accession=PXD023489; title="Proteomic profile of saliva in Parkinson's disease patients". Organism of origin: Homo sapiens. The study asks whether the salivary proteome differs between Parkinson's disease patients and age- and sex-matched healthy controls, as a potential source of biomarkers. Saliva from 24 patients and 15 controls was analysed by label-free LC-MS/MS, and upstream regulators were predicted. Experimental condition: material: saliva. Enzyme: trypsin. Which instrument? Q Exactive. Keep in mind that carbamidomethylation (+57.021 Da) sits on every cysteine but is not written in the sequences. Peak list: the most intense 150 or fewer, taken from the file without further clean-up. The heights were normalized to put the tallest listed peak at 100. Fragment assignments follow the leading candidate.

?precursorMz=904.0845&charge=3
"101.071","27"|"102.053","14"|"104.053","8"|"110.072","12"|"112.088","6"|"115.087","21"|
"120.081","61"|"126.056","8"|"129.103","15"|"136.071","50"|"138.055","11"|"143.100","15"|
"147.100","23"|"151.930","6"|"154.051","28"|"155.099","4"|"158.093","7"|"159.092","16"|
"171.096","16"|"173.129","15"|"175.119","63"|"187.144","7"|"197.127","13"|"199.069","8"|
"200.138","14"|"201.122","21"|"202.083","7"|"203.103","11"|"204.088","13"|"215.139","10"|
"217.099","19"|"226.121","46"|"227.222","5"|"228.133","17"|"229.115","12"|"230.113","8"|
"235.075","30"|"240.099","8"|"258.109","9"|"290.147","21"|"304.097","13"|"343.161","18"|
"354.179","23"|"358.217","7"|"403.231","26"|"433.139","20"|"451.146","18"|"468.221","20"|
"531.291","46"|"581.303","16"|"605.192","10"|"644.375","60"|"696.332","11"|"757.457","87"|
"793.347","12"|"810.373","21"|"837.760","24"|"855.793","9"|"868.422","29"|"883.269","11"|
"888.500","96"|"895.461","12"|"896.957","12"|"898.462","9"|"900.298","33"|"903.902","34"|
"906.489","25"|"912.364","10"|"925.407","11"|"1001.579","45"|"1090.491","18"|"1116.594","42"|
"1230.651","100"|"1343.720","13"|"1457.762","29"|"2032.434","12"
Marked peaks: immonium Q at 101.071; immonium M at 104.053; immonium R-NH3 at 112.088; y1-NH3 at 158.093; y1 at 175.119; internal NL-CO at 200.138; internal PQ at 226.121; internal NL at 228.133; b2 at 235.075; b3-CH4SO at 258.109; y2 at 290.147; b3-H2O at 304.097; internal LND at 343.161; internal PQQ at 354.179; internal LML at 358.217; y3 at 403.231; b4-H2O at 433.139; b4 at 451.146; internal PQQN at 468.221; y4 at 531.291; internal PQQNL at 581.303; b6-NH3 at 605.192; y5 at 644.375; y6 at 757.457; b8-NH3 at 883.269; y7 at 888.500; y15-H2O^2 at 896.957; b8 at 900.298; y8 at 1001.579; y9 at 1116.594; y10 at 1230.651; y11 at 1343.720; y12 at 1457.762
ID: SM[+15.9949]SENGYDPQQNLNDLMLLQLDR [firm]
PTMs: oxidation on M2; Molecular formula: C112H180N32O42S2; Calculated mass: 2709.2374 Da; Error: -2.1 ppm; Bond coverage: 15 of 22; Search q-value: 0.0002; Observed mass: 2709.232 Da; Specificity: one end was not made by the enzyme; Residues whose order the peaks leave open: S1-M2, S3-E4, N5-D8, P9-Q11